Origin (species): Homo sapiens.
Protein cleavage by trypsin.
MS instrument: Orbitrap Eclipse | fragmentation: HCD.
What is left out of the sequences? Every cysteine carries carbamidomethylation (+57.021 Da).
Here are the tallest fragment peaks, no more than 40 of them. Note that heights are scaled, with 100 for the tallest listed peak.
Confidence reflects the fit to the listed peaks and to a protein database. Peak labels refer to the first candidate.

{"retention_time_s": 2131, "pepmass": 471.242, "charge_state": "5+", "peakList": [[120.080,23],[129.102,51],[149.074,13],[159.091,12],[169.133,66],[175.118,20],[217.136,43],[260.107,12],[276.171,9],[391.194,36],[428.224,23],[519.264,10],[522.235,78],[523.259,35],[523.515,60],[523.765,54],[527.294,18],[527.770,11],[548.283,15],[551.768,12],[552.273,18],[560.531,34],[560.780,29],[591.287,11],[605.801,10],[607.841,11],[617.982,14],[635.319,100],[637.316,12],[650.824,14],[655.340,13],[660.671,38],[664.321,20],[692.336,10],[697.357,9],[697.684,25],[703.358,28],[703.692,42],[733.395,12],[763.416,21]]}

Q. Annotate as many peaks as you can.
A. imm. F = 120.08, y1 = 175.12, a2 = 217.14, y3 = 391.19, y4 = 522.24, int(QLRE) = 527.29, y9²⁺ = 548.28, y10²⁺ = 605.80, y15³⁺ = 617.98, y5 = 635.32, y16³⁺ = 660.67, y17³⁺ = 703.36, y17³⁺+i = 703.69, y6 = 763.42

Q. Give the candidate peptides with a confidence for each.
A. {"LMQQLREKDDANFKLMSER": "confident"}